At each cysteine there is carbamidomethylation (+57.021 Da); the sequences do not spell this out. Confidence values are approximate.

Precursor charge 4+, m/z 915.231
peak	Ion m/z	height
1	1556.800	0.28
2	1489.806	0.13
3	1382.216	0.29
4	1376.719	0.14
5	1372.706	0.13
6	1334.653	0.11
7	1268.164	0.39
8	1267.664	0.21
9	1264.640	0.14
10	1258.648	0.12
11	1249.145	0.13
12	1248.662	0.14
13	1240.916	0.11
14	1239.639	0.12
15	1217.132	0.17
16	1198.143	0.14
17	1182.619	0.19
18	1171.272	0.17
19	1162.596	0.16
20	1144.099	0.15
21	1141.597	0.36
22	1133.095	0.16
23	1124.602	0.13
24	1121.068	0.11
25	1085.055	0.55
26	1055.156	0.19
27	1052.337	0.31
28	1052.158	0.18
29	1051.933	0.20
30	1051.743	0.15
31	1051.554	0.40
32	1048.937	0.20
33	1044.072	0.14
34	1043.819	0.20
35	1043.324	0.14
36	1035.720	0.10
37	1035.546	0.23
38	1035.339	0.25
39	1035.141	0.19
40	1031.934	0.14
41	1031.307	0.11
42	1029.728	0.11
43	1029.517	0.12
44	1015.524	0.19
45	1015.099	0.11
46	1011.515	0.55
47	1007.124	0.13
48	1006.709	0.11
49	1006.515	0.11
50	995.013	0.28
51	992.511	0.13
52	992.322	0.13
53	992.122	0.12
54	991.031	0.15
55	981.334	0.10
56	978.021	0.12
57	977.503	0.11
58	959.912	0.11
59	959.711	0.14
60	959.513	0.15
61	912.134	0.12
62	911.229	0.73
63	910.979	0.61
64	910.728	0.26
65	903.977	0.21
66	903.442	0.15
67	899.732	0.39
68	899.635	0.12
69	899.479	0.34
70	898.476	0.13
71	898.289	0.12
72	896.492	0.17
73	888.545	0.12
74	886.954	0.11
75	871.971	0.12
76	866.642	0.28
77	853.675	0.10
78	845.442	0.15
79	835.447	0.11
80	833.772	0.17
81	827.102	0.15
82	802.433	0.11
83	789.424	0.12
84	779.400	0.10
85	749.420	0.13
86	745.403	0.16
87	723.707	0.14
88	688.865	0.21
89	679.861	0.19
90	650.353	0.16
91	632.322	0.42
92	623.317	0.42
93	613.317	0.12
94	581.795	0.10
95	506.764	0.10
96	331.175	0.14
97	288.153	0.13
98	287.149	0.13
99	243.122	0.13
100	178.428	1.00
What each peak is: 650.35: y5, 749.42: y6 +V, 896.49: y7 +F, 1011.52: y8 +D, 1124.60: y9 +I, 1372.71: y11 +FT, 1556.80: y13 +PS, 835.45: y14++ +I, 903.98: y15++ +H, 977.50: y16++ +F, 1085.06: y18++ +NT, 723.71: y18+++, 1141.60: y19++ +L, 1198.14: y20++ +I, 1248.66: y21++ +T, 886.95: y30++++, 789.42: b7, 1015.52: b9 +PE, 1162.60: b10 +F, 581.80: b10++, 632.32: b11++ +T, 1376.72: b12 +I, 688.87: b12++, 1489.81: b13 +L, 745.40: b13++, 802.43: b14++ +N, 995.01: b17++ +TFH, 1051.55: b18++ +I, 1217.13: b21++ +PSF, 1267.66: b22++ +T, 845.44: b22+++, 1171.27: b30+++, 871.97: y15-CH4SO++, 1133.10: y19-NH3++, 623.32: b11-H2O++, 679.86: b12-H2O++, 1258.65: b22-H2O++, 910.73: prec-H2O++++, 910.98: prec-NH3++++, 911.23: prec-NH3++++ 13C, 1268.16: b22++ 13C
Candidates, best first:
1. IPSRFSTPEFTILNTFHIPSFTIDFVEM[Oxidation]KVK - 99%
PTMs: oxidation on M28
Calculated monoisotopic mass: 3656.8953 Da
Explained intensity: 49%
Cleavages seen: 20 of 30
Species: Homo sapiens
Neutral mass: 3656.895 Da
Order taken from the database: P2-T7, P8-E9, P19-S20, E27-V30

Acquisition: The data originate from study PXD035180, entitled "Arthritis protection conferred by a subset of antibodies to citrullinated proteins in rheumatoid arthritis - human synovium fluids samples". The analysed material came from Homo sapiens. The sample: material: synovial fluid, immunoprecipitated; clinical group: rheumatoid arthritis. Digestion was done with trypsin. Fragmentation was carried out by HCD, with Orbitrap Fusion Lumos as the instrument.